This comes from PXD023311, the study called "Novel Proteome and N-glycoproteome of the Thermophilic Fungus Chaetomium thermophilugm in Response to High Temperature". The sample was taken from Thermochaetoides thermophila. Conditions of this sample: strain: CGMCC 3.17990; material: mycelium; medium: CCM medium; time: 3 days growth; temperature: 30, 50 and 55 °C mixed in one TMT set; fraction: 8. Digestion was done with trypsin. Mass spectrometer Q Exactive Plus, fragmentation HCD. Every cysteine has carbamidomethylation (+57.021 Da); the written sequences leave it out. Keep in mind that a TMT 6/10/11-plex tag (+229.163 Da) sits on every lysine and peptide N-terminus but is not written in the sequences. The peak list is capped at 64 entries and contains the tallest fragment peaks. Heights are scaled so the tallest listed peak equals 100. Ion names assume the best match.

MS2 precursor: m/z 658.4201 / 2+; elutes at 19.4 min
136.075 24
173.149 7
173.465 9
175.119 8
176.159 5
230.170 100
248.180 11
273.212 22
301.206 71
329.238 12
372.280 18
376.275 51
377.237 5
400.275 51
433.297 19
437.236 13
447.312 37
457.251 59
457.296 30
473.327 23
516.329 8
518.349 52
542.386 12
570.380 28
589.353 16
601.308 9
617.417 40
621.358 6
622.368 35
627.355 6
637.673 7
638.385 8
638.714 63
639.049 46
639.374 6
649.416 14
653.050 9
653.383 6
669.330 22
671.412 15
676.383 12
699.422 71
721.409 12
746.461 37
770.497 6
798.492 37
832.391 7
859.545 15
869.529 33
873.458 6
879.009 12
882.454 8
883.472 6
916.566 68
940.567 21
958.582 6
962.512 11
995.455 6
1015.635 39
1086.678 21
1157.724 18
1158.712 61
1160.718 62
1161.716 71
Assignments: 230.170 is tag ion, 301.206 is b1, 699.422 is b5, 916.566 is y7, 518.349 is y3, 400.275 is b2, 376.275 is y1, 617.417 is y4, 1015.635 is y8, 798.492 is b6, 447.312 is y2, 746.461 is y5, 869.529 is b7, 457.296 is b3, 570.380 is b4, 273.212 is a1, 940.567 is b8, 372.280 is a2, 859.545 is y6, 649.416 is p-H2O^2+, 542.386 is a4, 770.497 is a6
Peptide: AVGLEVAAK, probability 99%
Modifications: only the fixed ones
Theoretical neutral mass: 1314.8277 Da
Mass error: -1.5 ppm
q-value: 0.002
From protein: Mitochondrial outer membrane protein porin (CTHT_0063120, G0SEB1)
Residues: 216-224
Species: Chaetomium thermophilum
Precursor neutral mass: 1314.826 Da
Specificity: one end was not made by the enzyme
Residues the ladder does not order: none